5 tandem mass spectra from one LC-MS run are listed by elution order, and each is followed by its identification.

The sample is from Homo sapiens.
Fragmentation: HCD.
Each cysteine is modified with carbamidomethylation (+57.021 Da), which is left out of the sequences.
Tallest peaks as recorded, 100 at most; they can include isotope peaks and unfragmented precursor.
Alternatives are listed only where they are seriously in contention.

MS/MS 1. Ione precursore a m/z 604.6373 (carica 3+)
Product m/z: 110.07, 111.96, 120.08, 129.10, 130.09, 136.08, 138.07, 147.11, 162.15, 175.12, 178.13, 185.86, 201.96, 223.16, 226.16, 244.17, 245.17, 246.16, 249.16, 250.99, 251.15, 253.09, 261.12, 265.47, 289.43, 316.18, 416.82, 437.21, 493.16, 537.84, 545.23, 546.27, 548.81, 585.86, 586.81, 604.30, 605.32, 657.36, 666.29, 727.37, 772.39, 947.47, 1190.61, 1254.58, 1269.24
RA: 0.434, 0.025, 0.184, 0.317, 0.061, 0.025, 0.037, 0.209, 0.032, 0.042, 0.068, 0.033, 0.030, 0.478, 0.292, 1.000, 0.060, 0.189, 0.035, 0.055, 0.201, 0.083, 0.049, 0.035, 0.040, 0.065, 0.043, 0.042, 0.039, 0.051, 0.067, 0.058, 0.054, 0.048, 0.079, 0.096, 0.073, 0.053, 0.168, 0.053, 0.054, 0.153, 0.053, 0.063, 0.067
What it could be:
1. HIM[Oxidation]SHPALHDALNDPK (0.90)
Calculated mass: 1810.8785 Da | Mass error: +6.4 ppm | Measured neutral mass: 1810.890 Da
Fragment ions:
y1 +K	147.11
y2 +P	244.17
y6	657.36
y7 +D	772.39
b2 +HI	251.15
y1-H2O	129.10
y1-NH3	130.09
y2-H2O	226.16
y11-H2O++	586.81
a2	223.16
internal HD	253.09
internal ALHD	437.21
H immonium	110.07
y2 isotope	245.17

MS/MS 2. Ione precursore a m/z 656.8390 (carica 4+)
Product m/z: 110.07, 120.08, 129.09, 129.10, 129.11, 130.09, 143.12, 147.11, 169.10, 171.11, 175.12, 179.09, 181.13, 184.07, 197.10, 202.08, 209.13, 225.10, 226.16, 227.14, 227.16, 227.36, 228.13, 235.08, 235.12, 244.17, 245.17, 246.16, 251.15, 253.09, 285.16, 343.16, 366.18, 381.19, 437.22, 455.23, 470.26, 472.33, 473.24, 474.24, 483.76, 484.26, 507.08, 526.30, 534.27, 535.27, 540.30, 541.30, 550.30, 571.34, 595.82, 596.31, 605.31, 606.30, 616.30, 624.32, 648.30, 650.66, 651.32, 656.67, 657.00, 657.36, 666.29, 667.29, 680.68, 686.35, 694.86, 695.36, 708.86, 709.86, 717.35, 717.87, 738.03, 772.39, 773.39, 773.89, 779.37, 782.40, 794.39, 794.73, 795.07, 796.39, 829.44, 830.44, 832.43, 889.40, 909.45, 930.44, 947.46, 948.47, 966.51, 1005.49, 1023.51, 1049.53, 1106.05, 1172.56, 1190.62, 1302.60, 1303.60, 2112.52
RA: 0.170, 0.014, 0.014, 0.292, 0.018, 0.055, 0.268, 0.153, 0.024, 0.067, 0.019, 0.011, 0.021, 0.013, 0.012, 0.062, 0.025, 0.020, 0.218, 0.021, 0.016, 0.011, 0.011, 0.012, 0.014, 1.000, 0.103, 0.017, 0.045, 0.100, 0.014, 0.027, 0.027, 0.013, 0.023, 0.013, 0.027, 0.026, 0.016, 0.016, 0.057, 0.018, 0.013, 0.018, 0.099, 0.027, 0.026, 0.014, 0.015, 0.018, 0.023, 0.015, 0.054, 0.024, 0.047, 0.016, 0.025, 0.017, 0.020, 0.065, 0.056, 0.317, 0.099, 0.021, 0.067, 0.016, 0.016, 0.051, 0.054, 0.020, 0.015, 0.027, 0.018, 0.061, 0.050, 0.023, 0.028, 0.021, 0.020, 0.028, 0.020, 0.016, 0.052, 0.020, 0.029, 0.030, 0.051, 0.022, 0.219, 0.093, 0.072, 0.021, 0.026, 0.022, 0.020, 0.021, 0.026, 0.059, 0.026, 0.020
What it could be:
1. GLNSTLKDHIMSHPALHDALNDPK (0.90)
Calculated mass: 2623.3177 Da | Mass error: +3.5 ppm | Measured neutral mass: 2623.327 Da
Fragment ions:
y1 +K	147.11
y2 +P	244.17
y7	772.39
y8 +H	909.45
y8++	455.23
y11 +PAL	1190.62
y11++	595.82
b2 +GL	171.11
b3 +N	285.16
b5 +ST	473.24
b8 +LKD	829.44
b9 +H	966.51
b9++	483.76
b10++ +I	540.30
b13++ +MSH	717.87
b22+++	794.39
y1-H2O	129.10
y1-NH3	130.09
y2-H2O	226.16
y2-NH3	227.14
y9-NH3	1005.49
y17-NH3++	947.46
b13-H2O++	708.86
a2	143.12
internal PA	169.10
internal NS-H2O	184.07
internal SH-CO	197.10
internal NS	202.08
internal SH	225.10
internal LN	228.13
internal HP	235.12
internal HI	251.15
internal DH	253.09
internal LND	343.16
internal DHI	366.18
internal ALHD	437.22
internal PALHD	534.27
internal PALHDA	605.31
H immonium	110.07
y2-H2O isotope	227.16
y2 isotope	245.17
b9++ isotope	484.26
internal PALHD isotope	535.27
y7 isotope	773.39
b22+++ isotope	794.73
b22+++ 2nd isotope	795.07

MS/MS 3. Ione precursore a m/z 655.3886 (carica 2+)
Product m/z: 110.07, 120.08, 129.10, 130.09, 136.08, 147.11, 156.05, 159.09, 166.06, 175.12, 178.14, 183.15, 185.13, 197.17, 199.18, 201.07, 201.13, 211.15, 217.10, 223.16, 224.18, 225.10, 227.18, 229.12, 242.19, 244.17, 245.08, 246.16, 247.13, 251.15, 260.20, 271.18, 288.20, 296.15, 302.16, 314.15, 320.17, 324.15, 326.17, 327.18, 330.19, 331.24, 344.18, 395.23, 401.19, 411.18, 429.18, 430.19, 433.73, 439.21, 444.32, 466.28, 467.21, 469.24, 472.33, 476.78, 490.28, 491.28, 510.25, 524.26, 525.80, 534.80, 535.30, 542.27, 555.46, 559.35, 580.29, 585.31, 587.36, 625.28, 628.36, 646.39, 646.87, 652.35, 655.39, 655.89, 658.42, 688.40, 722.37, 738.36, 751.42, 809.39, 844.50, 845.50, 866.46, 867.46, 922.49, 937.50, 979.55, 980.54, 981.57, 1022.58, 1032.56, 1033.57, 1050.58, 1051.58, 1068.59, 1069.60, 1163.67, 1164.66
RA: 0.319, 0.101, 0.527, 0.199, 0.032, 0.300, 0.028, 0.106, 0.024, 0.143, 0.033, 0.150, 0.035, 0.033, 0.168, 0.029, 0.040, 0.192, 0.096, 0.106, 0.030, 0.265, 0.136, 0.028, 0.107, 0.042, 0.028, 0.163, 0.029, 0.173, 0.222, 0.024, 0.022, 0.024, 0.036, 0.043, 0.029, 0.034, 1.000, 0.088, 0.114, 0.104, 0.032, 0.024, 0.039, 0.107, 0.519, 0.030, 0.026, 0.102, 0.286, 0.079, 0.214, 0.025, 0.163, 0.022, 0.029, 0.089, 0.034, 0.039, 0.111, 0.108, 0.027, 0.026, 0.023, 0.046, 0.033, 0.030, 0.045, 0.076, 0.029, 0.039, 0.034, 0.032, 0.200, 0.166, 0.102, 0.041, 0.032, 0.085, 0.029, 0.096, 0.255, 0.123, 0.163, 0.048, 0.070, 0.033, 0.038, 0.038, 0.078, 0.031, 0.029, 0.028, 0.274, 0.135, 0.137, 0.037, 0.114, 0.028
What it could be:
1. KLSHWVDIALK (0.99)
Calculated mass: 1308.7554 Da | Mass error: +5.5 ppm | Measured neutral mass: 1308.763 Da
Fragment ions:
y1 +K	147.11
y2 +L	260.20
y3 +A	331.24
y4 +I	444.32
y5 +D	559.35
y6 +V	658.42
y7 +W	844.50
y8 +H	981.57
y8++	491.28
y9 +S	1068.59
y9++	534.80
b2 +KL	242.19
b4 +SH	466.28
b5 +W	652.35
b6 +V	751.42
b7 +D	866.46
b7++	433.73
b8 +I	979.55
b8++	490.28
b9 +A	1050.58
b9++	525.80
b10 +L	1163.67
y1-H2O	129.10
y1-NH3	130.09
y10-NH3	1164.66
b2-H2O	224.18
b9-H2O	1032.56
a9	1022.58
prec-H2O++	646.39
prec-NH3++	646.87
prec++	655.39
internal WVD	401.19
internal SHW	411.18
internal SHWV	510.25
internal LSHW	524.26
H immonium	110.07
W immonium	159.09
y9++ isotope	535.30
prec++ isotope	655.89
y7 isotope	845.50
b9-H2O isotope	1033.57
b9 isotope	1051.58
y9 isotope	1069.60

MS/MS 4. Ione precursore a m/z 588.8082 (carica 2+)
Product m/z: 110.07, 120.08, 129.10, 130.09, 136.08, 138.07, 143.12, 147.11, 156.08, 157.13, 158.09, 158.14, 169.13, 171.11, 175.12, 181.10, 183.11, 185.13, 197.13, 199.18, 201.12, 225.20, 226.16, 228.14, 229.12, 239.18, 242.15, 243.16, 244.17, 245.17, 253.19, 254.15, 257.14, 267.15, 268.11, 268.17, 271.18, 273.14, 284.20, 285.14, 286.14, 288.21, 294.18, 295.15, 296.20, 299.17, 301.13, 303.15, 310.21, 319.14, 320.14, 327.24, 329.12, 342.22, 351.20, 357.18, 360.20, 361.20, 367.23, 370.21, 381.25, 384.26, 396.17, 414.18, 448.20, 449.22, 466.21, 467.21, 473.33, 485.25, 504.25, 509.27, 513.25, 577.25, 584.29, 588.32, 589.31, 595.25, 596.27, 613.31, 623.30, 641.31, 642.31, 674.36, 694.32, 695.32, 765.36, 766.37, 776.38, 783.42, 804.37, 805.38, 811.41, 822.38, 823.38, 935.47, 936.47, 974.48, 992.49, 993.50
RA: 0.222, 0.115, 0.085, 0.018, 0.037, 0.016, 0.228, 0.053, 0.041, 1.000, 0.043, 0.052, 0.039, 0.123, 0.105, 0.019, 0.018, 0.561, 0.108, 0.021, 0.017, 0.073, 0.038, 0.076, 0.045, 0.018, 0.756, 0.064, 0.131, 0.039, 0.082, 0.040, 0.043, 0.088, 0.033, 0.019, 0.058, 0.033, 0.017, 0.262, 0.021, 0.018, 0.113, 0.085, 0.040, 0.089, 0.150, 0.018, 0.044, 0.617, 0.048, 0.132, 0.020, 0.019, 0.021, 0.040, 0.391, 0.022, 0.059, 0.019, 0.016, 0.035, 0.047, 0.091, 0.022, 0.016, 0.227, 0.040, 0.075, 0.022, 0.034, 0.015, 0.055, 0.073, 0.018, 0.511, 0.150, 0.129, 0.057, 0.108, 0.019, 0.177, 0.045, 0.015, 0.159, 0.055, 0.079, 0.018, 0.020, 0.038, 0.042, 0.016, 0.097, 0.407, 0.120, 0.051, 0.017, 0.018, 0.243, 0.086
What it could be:
1. ALGLGAVEFHY (0.99)
Calculated mass: 1175.5975 Da | Mass error: +3.7 ppm | Measured neutral mass: 1175.602 Da
Fragment ions:
y2 +HY	319.14
y3 +F	466.21
y4 +E	595.25
y5 +V	694.32
y6 +A	765.36
y7 +G	822.38
y8 +L	935.47
y9 +G	992.49
b2 +AL	185.13
b3 +G	242.15
y2-H2O	301.13
y3-H2O	448.20
y4-H2O	577.25
y7-H2O	804.37
y9-H2O	974.48
a2	157.13
internal LG-CO	143.12
internal LG	171.11
internal VE-CO	201.12
internal GLG	228.14
internal VE	229.12
internal FH-CO	257.14
internal LGL	284.20
internal FH	285.14
internal GLGA	299.17
internal GAVE	357.18
internal EFH-H2O	396.17
internal EFH	414.18
internal VEFH	513.25
H immonium	110.07
F immonium	120.08
Y immonium	136.08
a2 isotope	158.14
b3 isotope	243.16
internal FH isotope	286.14
y2 isotope	320.14
y3 isotope	467.21
y5 isotope	695.32
y7-H2O isotope	805.38
y7 isotope	823.38
y8 isotope	936.47
y9 isotope	993.50

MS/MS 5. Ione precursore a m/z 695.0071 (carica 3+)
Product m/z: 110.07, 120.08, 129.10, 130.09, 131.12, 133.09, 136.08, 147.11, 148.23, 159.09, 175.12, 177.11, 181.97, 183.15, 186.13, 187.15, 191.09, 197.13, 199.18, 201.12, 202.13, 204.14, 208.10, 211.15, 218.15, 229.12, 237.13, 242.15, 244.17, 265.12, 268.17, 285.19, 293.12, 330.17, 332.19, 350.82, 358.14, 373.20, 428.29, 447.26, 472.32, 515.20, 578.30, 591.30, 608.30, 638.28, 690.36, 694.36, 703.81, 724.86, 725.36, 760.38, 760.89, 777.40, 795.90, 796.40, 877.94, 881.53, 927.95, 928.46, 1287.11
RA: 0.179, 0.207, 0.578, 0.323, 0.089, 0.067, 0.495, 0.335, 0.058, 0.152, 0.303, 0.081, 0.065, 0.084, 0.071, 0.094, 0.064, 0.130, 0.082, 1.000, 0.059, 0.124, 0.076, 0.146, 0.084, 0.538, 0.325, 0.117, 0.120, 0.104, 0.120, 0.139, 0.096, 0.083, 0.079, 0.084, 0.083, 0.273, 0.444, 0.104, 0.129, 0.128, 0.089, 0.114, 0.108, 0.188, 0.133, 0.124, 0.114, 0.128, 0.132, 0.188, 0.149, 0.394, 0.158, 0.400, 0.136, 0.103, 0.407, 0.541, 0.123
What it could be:
1. VETYAASFEERNEEPLAK (0.90)
Calculated mass: 2081.9906 Da | Mass error: +4.3 ppm | Measured neutral mass: 2081.999 Da
Fragment ions:
y1 +K	147.11
y2 +A	218.15
y4 +PL	428.29
y12++	724.86
y13++ +A	760.38
y14++ +A	795.90
y16++ +TY	927.95
b2 +VE	229.12
b3 +T	330.17
y1-H2O	129.10
y1-NH3	130.09
a2	201.12
F immonium	120.08
Y immonium	136.08
a2 isotope	202.13
y16++ isotope	928.46